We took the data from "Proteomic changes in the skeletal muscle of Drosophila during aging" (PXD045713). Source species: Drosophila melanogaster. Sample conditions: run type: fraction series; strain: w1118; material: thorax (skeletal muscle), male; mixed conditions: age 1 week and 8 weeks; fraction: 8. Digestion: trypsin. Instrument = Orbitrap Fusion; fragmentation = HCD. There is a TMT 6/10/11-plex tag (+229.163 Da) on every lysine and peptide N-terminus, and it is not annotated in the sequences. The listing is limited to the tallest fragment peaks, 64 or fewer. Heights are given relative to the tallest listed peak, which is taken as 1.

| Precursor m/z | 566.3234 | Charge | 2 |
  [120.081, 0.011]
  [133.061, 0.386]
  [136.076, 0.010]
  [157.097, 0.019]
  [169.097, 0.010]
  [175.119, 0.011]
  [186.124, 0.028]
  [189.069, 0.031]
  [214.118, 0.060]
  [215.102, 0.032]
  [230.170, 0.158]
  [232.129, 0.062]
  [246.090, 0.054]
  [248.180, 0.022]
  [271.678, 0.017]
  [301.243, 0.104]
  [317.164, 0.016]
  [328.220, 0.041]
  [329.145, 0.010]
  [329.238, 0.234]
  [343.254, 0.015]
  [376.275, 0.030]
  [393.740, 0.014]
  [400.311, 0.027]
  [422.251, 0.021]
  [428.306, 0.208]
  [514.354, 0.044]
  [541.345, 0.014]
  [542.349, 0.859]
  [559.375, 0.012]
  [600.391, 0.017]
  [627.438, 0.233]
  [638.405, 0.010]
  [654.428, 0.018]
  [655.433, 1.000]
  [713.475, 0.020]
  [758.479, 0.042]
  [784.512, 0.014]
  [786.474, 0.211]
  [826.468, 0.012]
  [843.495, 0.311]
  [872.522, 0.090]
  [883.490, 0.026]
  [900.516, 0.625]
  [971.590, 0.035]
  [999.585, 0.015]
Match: VVNLMGGVN
Assignment confidence: near certain, 99%
Matched intensity: 93%
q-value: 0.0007
Protein match: CDK5RAP3 protein homolog (CG30291, Q95SK3)
Taxon: Drosophila melanogaster
Residues whose order the peaks leave open: none
Identified fragments:
ion	m/z
y1	133.061
internal GV	157.097
internal MG	189.069
y2-H2O	214.118
y2-NH3	215.102
cleaved tag	230.170
y2	232.129
internal MGG	246.090
a1	301.243
y4-NH3	329.145
b1	329.238
a2	400.311
b2	428.306
a3	514.354
b3	542.349
a4	627.438
b4-NH3	638.405
b4	655.433
a5	758.479
b5	786.474
b6-NH3	826.468
b6	843.495
a7	872.522
b7-NH3	883.490
b7	900.516
a8	971.590
b8	999.585